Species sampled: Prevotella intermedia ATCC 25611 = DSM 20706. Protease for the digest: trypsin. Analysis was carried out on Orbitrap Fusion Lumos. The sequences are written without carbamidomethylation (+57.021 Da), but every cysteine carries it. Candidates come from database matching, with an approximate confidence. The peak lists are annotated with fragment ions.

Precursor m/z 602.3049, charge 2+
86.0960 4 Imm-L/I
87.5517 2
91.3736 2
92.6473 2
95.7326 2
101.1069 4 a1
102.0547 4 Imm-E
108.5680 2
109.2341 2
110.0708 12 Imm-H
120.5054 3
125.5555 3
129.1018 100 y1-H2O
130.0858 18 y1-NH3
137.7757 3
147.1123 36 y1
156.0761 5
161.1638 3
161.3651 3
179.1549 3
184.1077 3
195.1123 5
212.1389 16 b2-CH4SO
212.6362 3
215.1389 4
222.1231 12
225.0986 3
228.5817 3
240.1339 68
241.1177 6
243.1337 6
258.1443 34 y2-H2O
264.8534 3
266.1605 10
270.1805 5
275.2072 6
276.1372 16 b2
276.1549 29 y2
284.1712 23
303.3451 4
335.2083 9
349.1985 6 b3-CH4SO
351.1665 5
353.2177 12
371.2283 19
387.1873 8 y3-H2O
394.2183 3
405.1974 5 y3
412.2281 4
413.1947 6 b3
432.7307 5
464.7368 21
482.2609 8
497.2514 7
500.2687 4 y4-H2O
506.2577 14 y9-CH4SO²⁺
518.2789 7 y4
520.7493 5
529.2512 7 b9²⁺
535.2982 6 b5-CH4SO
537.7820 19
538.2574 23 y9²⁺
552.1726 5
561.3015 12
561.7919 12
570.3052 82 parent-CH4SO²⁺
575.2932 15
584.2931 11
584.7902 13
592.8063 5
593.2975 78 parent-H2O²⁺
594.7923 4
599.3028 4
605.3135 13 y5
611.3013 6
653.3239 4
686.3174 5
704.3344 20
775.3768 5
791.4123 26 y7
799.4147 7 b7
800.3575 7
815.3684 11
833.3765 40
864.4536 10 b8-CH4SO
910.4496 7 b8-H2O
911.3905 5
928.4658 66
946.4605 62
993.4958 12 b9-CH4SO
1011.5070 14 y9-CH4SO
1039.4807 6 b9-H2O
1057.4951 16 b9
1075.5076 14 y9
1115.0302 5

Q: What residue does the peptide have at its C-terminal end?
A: K, lysine.

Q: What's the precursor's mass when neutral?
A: The value is 1202.595 Da, the product of (m/z − 1.00728) and 2.

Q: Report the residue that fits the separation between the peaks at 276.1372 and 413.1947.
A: A difference of 137.0575 is observed; it matches histidine (H), residue mass 137.0589.

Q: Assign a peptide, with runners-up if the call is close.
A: KM[Oxidation]HSVSIEEK, secure, 99%
Apparently also in the isolation window: EKLEEYQHK, charge 2, m/z 602.30; its peaks: y2 = 284.1712, b3 = 371.2283, y3 = 412.2281, y4 = 575.2932, y5 = 704.3344, y6 = 833.3765, y7 = 946.4605